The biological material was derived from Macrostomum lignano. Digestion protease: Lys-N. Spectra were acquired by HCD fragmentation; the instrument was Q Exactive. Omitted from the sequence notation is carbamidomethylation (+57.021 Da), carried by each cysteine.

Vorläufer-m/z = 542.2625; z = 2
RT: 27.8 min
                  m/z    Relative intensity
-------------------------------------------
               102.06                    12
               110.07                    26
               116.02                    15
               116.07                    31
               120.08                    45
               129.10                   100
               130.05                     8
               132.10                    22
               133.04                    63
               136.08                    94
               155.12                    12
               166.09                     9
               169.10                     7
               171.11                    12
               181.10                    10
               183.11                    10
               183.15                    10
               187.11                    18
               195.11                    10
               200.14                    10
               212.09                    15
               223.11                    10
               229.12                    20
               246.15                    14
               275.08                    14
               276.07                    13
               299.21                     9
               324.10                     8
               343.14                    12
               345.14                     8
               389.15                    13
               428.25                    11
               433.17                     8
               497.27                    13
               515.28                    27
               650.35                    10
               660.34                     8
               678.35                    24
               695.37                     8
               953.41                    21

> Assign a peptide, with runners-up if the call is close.
KVAESYCNL
Match confidence: confident

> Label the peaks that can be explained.
102.06: immonium E
132.10: y1
133.04: immonium C(cam)
136.08: immonium Y
229.12: y2-NH3
246.15: y2
299.21: b3
389.15: y3-NH3
428.25: b4
497.27: b5-H2O
515.28: b5
650.35: a6
660.34: b6-H2O
678.35: b6

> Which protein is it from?
WSC domain-containing protein (BOX15_Mlig032065g1, A0A267G580), residues 698 to 706 (not unique: other genes encoding it, 4).

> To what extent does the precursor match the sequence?
The calculated value is m/z 542.2606, and the resulting error is +3.5 ppm.

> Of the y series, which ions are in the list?
y1 and y2.